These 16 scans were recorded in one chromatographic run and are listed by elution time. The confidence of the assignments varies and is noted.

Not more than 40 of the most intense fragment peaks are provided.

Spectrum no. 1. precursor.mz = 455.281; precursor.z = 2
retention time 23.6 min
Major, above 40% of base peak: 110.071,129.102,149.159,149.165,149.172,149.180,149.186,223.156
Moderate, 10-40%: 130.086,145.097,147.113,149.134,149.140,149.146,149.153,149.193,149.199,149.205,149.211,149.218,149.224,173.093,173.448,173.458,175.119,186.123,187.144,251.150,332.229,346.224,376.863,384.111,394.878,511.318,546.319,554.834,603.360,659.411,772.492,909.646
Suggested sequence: HIITGIAGK
Match probability: 85%
Matched intensity: 33%
Stretches of unproven order: T4-G8
Marked peaks: imm H = 110.07 | y1-H2O = 129.10 | y1-NH3 = 130.09 | y1 = 147.11 | y2-H2O = 186.12 | a2 = 223.16 | b2 = 251.15 | b3-H2O = 346.22 | y6 = 546.32 | y7 = 659.41 | y8 = 772.49

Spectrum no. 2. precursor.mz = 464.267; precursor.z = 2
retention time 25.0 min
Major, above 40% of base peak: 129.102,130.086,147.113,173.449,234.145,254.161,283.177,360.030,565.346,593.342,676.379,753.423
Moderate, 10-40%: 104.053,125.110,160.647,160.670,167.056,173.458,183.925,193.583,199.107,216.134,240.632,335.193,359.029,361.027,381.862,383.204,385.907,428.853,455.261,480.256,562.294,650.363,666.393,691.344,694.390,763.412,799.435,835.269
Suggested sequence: PREPITSK
Match probability: 90%
Matched intensity: 62%
Stretches of unproven order: P1-R2
Marked peaks: y1-H2O = 129.10 | y1-NH3 = 130.09 | y1 = 147.11 | y2-H2O = 216.13 | y2 = 234.15 | b4++ = 240.63 | b2 = 254.16 | y3 = 335.19 | b3 = 383.20 | precursor-H2O++ = 455.26 | b4 = 480.26 | a5 = 565.35 | b5 = 593.34 | a6 = 666.39 | b6-H2O = 676.38 | b6 = 694.39 | b7-H2O = 763.41

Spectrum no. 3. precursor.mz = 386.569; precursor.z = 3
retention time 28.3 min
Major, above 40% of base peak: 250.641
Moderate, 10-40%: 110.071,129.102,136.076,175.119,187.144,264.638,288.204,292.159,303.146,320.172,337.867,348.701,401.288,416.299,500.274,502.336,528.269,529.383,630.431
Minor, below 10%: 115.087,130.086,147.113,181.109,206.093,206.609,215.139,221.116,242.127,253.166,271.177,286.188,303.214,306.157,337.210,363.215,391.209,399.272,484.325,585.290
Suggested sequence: YRAHTLLRK
Match probability: 99%
Matched intensity: 49%
Protein: 3-hydroxyacyl-CoA dehydrogenase, NAD binding domain protein (hbd, D5RAC0)
Residues: 251-259
Stretches of unproven order: Y1-R2
Marked peaks: imm H = 110.07 | y1-H2O = 129.10 | y1-NH3 = 130.09 | imm Y = 136.08 | y1 = 147.11 | internal-TL-CO = 187.14 | internal-TL = 215.14 | b4++ = 264.64 | y2-NH3 = 286.19 | b2-NH3 = 303.15 | y2 = 303.21 | b5-H2O++ = 306.16 | b2 = 320.17 | a3 = 363.22 | b3 = 391.21 | y3-NH3 = 399.27 | y3 = 416.30 | internal-TLLR = 484.33 | a4 = 500.27 | b4 = 528.27 | y4 = 529.38 | y5 = 630.43

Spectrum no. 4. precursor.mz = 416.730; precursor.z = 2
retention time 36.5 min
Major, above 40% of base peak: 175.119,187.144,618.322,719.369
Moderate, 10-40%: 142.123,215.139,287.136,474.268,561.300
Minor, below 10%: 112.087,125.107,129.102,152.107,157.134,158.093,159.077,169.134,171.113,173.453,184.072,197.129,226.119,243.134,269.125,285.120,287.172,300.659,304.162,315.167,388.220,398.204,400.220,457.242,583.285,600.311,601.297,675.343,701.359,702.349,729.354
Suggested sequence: ITGSGLER
Match probability: 99%
Matched intensity: 79%
Protein: Autotransporter beta-domain protein (HMPREF0397_1283, D5RDJ8)
Residues: 766-773
Stretches of unproven order: G5-L6
Marked peaks: imm R-NH3 = 112.09 | y1-NH3 = 158.09 | internal-TG = 159.08 | internal-GL = 171.11 | y1 = 175.12 | a2 = 187.14 | b2-H2O = 197.13 | b2 = 215.14 | internal-LE = 243.13 | y2-NH3 = 287.14 | y6-H2O++ = 300.66 | y2 = 304.16 | internal-GSGL = 315.17 | b5-H2O = 398.20 | y3-NH3 = 400.22 | y4-NH3 = 457.24 | y4 = 474.27 | y5 = 561.30 | y6-H2O = 600.31 | y6-NH3 = 601.30 | y6 = 618.32 | y7-H2O = 701.36 | y7-NH3 = 702.35 | y7 = 719.37

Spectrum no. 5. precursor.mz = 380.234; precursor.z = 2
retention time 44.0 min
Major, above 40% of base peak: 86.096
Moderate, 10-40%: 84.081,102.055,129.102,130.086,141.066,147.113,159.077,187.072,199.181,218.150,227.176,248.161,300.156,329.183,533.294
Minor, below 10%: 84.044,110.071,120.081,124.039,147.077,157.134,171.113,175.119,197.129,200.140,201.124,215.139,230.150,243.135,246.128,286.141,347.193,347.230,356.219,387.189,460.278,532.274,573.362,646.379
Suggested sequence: ILGEVTK
Match probability: 85%
Matched intensity: 73%
Protein: GMP synthase [glutamine-hydrolyzing] (guaA, Q8RDR4)
Residues: 399-405
Stretches of unproven order: G3-E4
Marked peaks: imm E-H2O = 84.04 | imm K-NH3 = 84.08 | imm L/I = 86.10 | imm E = 102.06 | y1-H2O = 129.10 | y1-NH3 = 130.09 | y1 = 147.11 | internal-GE-CO = 159.08 | internal-LG = 171.11 | internal-GE = 187.07 | a2 = 199.18 | internal-VT = 201.12 | b2 = 227.18 | y2-H2O = 230.15 | y2 = 248.16 | internal-GEV = 286.14 | internal-LGE = 300.16 | y3 = 347.23 | internal-GEVT = 387.19 | y5 = 533.29 | y6 = 646.38

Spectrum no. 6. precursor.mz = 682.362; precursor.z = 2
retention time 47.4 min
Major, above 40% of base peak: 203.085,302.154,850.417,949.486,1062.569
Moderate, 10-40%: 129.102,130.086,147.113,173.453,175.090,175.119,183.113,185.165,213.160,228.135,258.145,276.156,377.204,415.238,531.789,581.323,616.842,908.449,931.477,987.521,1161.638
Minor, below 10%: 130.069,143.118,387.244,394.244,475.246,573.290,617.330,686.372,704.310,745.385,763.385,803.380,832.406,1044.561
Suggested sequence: no confident match

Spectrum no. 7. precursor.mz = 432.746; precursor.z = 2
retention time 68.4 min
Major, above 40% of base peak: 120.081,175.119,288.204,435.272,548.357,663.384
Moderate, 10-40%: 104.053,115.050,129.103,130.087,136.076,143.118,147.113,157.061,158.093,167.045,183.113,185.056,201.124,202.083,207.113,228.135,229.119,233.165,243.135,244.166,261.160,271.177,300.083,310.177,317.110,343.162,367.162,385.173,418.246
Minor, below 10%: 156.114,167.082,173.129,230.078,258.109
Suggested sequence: LNLDVYK
Match probability: 35%
Close rivals: NIDVIYK 10%
Marked peaks (top candidate): y1-H2O = 129.10 | y1-NH3 = 130.09 | imm Y = 136.08 | y1 = 147.11 | b2 = 228.14 | y2 = 310.18
Probably mixed in: SNDLFLR/2 at m/z 432.73, with y1 = 175.12 | b2 = 202.08 | y2 = 288.20 | b3 = 317.11 | y3 = 435.27 | y4 = 548.36 | y5 = 663.38

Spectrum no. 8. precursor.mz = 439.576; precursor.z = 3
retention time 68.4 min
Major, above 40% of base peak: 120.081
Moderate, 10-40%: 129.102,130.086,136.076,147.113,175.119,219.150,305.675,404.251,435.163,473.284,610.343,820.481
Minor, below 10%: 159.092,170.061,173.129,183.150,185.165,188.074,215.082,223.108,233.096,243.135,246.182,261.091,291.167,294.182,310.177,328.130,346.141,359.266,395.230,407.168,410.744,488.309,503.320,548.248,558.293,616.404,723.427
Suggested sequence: no peptide assigned

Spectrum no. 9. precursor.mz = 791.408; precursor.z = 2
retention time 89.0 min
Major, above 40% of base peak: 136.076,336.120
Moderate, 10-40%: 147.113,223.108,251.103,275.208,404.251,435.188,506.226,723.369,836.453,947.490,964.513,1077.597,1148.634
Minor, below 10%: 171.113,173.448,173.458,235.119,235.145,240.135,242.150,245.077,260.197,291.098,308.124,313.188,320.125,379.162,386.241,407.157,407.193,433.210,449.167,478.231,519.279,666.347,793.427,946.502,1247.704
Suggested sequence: not identified
Several fragments fit a peptide of similar m/z: DGYVALQLGFDEKK/2 at m/z 791.91, with y1 = 147.11 | y2 = 275.21 | b3 = 336.12 | y3 = 404.25 | b4 = 435.19 | b5 = 506.23 | y4 = 519.28 | y5 = 666.35 | y6 = 723.37 | y7 = 836.45 | y8 = 964.51 | y9 = 1077.60 | y10 = 1148.63 | y11 = 1247.70

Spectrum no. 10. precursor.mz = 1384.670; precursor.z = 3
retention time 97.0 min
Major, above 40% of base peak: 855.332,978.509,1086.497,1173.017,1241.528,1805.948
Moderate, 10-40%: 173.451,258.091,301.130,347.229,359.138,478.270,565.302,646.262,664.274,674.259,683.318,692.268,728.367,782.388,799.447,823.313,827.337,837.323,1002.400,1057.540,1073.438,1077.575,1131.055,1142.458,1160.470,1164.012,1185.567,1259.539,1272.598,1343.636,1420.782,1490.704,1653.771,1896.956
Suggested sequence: unknown

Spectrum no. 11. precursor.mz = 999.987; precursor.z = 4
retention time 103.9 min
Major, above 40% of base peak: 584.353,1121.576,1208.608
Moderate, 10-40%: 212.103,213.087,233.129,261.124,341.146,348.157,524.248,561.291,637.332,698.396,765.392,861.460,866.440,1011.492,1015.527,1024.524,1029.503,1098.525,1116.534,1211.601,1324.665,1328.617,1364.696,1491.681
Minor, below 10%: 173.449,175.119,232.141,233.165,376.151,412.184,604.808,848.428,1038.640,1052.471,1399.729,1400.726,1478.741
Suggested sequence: no reliable match

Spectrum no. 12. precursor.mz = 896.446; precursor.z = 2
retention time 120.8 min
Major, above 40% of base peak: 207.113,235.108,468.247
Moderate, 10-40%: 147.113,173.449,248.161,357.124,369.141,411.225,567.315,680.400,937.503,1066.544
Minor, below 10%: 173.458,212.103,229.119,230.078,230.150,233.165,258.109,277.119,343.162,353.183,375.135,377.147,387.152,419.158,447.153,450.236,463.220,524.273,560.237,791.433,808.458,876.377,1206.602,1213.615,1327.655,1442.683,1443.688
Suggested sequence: unidentified

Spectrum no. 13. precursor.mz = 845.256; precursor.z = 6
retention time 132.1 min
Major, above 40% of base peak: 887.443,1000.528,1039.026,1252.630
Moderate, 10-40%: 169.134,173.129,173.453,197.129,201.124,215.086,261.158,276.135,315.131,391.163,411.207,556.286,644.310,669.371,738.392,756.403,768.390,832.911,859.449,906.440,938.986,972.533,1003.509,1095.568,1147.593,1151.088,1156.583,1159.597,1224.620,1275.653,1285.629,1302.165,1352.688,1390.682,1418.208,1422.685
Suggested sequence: unassigned

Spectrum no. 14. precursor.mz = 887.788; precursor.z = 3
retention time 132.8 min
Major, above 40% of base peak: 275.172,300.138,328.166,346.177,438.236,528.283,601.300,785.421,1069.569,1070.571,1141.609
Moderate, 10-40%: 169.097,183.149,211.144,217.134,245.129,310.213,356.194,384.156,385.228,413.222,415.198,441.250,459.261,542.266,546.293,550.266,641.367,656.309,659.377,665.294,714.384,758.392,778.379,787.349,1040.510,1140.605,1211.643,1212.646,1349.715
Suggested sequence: none found

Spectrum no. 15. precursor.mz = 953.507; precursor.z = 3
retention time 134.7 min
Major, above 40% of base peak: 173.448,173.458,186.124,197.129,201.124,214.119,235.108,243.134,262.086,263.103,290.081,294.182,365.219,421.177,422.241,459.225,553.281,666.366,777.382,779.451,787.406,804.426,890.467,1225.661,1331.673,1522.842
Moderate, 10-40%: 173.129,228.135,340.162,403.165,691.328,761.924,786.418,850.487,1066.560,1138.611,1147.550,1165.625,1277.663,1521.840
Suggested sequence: NVGSISFVPPVAGMLLASEVIKDIC[Carbamidomethyl]EL
Match probability: 60%
Marked peaks: a2 = 186.12 | b2 = 214.12 | internal-VAG = 228.14 | y2-H2O = 243.13 | internal-VPP = 294.18 | b4-H2O = 340.16 | internal-PPVA = 365.22 | y3-H2O = 403.17 | y3 = 421.18 | internal-PPVAG = 422.24 | internal-PPVAGM = 553.28 | y6 = 777.38 | b8-H2O = 786.42 | b8-NH3 = 787.41 | b8 = 804.43 | y7 = 890.47 | b13 = 1225.66

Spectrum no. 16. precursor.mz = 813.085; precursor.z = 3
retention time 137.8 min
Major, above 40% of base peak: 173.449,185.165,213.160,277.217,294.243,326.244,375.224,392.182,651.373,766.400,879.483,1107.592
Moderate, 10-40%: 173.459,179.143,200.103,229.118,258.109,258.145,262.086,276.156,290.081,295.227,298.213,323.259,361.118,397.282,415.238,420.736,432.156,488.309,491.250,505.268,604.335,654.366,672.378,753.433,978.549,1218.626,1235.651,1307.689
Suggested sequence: VIIAMGSVC[Carbamidomethyl]EAAQEVIDYLVEK
Match probability: 98%
Matched intensity: 74%
Protein: Pyruvate synthase (nifJ, D5RD18)
Residues: 272-293
Stretches of unproven order: V1-I2, M5-S7, V8-A12, E21-K22
Marked peaks: a2 = 185.17 | internal-AQ = 200.10 | b2 = 213.16 | internal-EV = 229.12 | internal-QE = 258.11 | y2-H2O = 258.15 | internal-C[Carbamidomethyl]E-CO = 262.09 | y2 = 276.16 | internal-C[Carbamidomethyl]E = 290.08 | internal-IIA = 298.21 | b3 = 326.24 | internal-C[Carbamidomethyl]EA = 361.12 | y3 = 375.22 | internal-IDY = 392.18 | b4 = 397.28 | internal-C[Carbamidomethyl]EAA = 432.16 | y4 = 488.31 | internal-VIDY = 491.25 | internal-IDYL = 505.27 | y5 = 651.37 | b7-H2O = 654.37 | b7 = 672.38 | b8-H2O = 753.43 | y6 = 766.40 | y7 = 879.48 | y8 = 978.55 | y9 = 1107.59 | y10-NH3 = 1218.63 | y10 = 1235.65

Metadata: The sample originates from Fusobacterium nucleatum subsp. nucleatum ATCC 23726. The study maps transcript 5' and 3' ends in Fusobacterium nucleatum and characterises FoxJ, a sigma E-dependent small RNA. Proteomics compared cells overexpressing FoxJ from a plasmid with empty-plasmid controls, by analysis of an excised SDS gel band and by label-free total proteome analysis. Conditions of this sample: strain: ATCC 23726; material: cells; genome: NZ_CP028109.1. Proteins were digested with trypsin. Fragment spectra were generated by HCD and measured on Orbitrap Fusion.